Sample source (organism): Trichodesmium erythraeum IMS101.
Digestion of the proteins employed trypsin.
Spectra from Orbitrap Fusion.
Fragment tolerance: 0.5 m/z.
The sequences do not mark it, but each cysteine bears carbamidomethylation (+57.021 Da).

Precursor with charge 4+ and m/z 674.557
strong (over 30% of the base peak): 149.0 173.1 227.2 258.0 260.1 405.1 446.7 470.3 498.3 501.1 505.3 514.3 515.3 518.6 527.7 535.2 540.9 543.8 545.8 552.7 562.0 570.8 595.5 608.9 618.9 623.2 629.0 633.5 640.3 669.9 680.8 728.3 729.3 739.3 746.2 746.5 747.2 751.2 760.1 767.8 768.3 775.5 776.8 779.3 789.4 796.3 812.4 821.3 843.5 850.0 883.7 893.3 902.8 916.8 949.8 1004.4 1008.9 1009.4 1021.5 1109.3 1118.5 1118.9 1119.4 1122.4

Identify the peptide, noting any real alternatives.
MQTVGYSEQHSTSHTQFNQVEEK (0.99)

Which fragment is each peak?
* 260.1 = b2
* 768.3 = y13^2
* 405.1 = y3
* 1118.9 = y19^2
* 1021.5 = y8
* 1122.4 = y9
* 893.3 = y7